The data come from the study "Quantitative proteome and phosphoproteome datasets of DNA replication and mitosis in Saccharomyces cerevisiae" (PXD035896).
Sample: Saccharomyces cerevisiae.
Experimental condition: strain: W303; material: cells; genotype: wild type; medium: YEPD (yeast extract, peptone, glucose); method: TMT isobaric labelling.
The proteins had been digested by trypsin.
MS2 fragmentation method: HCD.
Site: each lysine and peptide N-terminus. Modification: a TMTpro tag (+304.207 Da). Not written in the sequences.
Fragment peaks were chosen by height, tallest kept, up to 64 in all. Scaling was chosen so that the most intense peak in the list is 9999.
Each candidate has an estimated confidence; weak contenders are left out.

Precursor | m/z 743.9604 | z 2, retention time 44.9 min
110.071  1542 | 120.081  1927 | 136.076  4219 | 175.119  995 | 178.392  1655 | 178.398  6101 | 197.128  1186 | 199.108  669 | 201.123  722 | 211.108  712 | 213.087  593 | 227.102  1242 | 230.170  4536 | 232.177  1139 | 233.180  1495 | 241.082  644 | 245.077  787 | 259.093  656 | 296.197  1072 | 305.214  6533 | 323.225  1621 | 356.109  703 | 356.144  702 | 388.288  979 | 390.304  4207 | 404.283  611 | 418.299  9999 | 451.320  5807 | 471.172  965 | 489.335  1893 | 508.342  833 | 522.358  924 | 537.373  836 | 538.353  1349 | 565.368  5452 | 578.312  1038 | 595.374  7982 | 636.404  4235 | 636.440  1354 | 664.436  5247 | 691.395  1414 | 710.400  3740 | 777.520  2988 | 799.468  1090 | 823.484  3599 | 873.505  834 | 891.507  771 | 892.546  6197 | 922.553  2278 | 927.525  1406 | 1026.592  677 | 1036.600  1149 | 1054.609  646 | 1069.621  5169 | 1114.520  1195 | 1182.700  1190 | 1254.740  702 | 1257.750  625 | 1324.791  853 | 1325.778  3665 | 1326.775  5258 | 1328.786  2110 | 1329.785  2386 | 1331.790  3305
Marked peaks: 451.32 [y(1) +K]; 538.35 [y(2) +S]; 595.37 [y(3) +G]; 710.40 [y(4) +D]; 823.48 [y(5) +I]; 922.55 [y(6) +V]; 1069.62 [y(7) +F]; 418.30 [b(1) +I]; 565.37 [b(2) +F]; 664.44 [b(3) +V]; 777.52 [b(4) +I]; 892.55 [b(5) +D]; 1036.60 [b(7) +GS]; 390.30 [a(1)]; 537.37 [a(2)]; 636.44 [a(3)]; 120.08 [F immonium]; 305.21 [whole tag]
Best candidate: IFVIDGSK, secure, 99%
Error: +0.7 ppm | Share of listed intensity explained: 51% | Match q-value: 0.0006 | Source protein: CAAX prenyl protease 1 (STE24, P47154) | Protein positions: 250-257 | Organism: Saccharomyces cerevisiae | Stretches of unproven order: none